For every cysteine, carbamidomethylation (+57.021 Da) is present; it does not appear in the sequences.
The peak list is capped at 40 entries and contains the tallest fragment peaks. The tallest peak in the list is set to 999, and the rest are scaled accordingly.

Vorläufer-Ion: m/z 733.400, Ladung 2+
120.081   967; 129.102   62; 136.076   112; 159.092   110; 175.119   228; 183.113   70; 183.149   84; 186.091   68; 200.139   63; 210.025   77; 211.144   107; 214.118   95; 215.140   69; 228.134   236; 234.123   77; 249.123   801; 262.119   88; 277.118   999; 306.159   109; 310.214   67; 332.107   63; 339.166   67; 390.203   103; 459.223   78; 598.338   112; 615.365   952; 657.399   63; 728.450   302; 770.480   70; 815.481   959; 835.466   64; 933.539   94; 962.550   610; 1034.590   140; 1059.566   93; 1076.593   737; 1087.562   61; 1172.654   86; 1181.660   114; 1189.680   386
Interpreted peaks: 120.081: imm. F; 175.119: y1; 183.149: internal LP-CO; 200.139: internal LN-CO; 211.144: internal LP; 228.134: internal LN; 234.123: internal NF-CO; 249.123: a2; 262.119: internal NF; 277.118: b2; 306.159: y2; 310.214: internal PLV; 390.203: b3; 598.338: y5-NH3; 615.365: y5; 728.450: y6; 815.481: y7; 962.550: y8; 1059.566: y9-NH3; 1076.593: y9; 1172.654: y10-NH3; 1189.680: y10
Assignment: FELNFSLPLVMR
P(correct): 0.99
PTMs: none; Theoretical neutral mass: 1464.7799 Da; Matched intensity: 85%; Backbone bonds with an ion: 8 of 11; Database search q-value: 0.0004; Order not shown by the fragments: F1-E2, P8-V10

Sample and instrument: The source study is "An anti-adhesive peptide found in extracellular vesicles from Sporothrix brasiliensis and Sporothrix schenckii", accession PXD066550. The sample under study is from Sporothrix sp. The peptides come from proteins digested with trypsin. Instrument: Orbitrap Exploris 480, HCD.